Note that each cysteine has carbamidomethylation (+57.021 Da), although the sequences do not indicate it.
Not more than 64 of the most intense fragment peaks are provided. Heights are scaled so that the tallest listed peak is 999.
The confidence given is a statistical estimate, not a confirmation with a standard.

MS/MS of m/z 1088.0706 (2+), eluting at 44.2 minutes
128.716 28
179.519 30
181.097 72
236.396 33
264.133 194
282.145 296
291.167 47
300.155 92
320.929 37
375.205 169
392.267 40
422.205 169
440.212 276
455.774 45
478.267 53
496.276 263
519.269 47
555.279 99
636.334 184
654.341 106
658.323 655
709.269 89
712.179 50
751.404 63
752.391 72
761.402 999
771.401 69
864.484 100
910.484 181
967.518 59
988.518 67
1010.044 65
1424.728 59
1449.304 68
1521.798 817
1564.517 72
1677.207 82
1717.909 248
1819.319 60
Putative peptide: SAPTTPVPPTTASPVIPGEPMK
Estimated confidence: fairly confident, 90%
Other possibilities: none close
PTMs: none
Monoisotopic mass: 2174.1293 Da
Error: -1.2 ppm
Species: Homo sapiens
Annotation:
ion	m/z
y3+	375.205
y6+	658.323
y7+	771.401
y9+	967.518
y14+	1424.728
y15+	1521.798
y15++	761.402
y17+	1717.909
b6+	555.279
b7+	654.341
b8+	751.404
y15-H2O++	752.391
b5-H2O+	440.212
b7-H2O+	636.334
internal PTT-H2O	282.145
internal PTT	300.155
internal PTTPV	496.276

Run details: The sample was taken from Homo sapiens. Fragmentation | HCD.